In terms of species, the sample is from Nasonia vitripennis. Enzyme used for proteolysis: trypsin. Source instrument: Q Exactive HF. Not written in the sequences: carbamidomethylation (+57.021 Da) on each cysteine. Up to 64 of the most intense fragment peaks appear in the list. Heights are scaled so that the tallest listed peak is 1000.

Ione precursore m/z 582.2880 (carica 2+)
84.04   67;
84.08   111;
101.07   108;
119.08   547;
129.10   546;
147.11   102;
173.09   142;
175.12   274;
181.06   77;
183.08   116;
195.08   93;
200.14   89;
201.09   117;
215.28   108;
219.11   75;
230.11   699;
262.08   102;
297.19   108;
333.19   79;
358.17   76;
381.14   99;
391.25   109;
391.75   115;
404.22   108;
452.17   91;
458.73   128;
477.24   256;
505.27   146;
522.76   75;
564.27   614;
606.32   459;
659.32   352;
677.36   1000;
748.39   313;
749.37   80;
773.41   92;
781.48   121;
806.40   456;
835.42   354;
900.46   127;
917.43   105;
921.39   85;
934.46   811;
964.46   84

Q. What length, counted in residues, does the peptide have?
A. Number of residues: 11.

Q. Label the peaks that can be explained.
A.
- y7, 677.36
- y9, 934.46
- b2, 230.11
- y6, 564.27
- y8, 806.40
- y1, 175.12
- y5, 477.24
- y9-H2O²⁺, 458.73
- imm(Q), 101.07
- y9-NH3, 917.43
- y3, 333.19
- b3, 358.17
- y10-H2O²⁺, 522.76
- imm(E-H2O), 84.04

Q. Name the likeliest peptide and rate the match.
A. TQQELSSGSAR
Confidence: confident, 99%

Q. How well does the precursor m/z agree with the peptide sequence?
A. The calculated value is m/z 582.2862, and the resulting error is +3.1 ppm.